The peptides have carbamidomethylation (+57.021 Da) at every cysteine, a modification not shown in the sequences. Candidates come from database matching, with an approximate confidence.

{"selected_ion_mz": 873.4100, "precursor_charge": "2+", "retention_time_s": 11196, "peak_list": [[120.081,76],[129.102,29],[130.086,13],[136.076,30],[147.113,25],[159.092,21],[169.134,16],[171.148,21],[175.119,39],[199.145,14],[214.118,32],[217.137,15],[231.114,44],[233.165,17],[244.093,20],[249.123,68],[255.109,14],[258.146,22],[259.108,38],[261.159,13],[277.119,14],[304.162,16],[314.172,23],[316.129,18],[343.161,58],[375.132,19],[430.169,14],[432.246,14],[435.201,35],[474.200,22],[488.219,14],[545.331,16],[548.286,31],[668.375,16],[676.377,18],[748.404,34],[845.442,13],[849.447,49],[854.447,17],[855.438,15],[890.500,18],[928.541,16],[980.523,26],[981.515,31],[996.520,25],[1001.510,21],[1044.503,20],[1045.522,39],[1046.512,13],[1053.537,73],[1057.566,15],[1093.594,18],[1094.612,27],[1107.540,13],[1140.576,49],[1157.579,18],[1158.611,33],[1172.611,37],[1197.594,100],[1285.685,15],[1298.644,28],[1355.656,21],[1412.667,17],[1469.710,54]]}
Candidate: [+42.0106]-SFGGGTGSGFTSLLMER
Posterior probability: 99%
Chemical formula: C75H116N20O26S; Monoisotopic mass: 1744.8090 Da; Precursor error: -2.1 ppm; Intensity explained: 45%; Bond coverage: 13 of 16
Identified fragments:
m/z 175.119: y1
m/z 304.162: y2
m/z 435.201: y3
m/z 548.286: y4
m/z 748.404: y6
m/z 849.447: y7
m/z 996.520: y8
m/z 1053.537: y9
m/z 1140.576: y10
m/z 1197.594: y11
m/z 1298.644: y12
m/z 1355.656: y13
m/z 1469.710: y15
m/z 277.119: b2
m/z 259.108: b2-H2O
m/z 316.129: b3-H2O
m/z 430.169: b5-H2O
m/z 249.123: a2
m/z 120.081: imm. F

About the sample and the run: Taxon: Homo sapiens. The protease here was trypsin. Fragmentation method: HCD.